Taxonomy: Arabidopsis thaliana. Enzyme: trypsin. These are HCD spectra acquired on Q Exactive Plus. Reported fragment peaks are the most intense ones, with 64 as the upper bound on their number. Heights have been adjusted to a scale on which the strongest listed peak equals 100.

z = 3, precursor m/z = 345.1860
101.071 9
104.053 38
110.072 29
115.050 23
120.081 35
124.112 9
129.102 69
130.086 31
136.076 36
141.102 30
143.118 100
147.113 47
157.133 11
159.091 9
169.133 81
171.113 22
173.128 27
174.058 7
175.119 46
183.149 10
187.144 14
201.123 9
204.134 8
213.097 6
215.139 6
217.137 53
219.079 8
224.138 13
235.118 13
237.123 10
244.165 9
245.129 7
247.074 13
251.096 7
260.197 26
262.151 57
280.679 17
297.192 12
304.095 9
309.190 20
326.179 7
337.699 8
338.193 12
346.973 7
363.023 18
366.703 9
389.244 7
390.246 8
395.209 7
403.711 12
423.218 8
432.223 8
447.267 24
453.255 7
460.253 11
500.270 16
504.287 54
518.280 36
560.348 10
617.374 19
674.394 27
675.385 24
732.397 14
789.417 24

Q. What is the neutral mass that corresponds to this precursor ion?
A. Neutral mass = 3 × (m/z − 1.00728) = 1032.536 Da.

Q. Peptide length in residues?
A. Residues: 8.

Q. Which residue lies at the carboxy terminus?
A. That is arginine (R).

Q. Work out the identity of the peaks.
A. 175.119 y1 | 262.151 y2 | 504.287 y3 | 617.374 y4 | 309.190 y4(2+) | 674.394 y5 | 337.699 y5(2+) | 789.417 y6 | 395.209 y6(2+) | 245.129 b2 | 217.137 a2 | 304.095 int. MDG | 104.053 imm. M

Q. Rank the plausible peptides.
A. LMDGLK(gg)SR
Confidence in the match: 99%

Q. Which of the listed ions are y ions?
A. y1, y2, y3, y4, y5 and y6.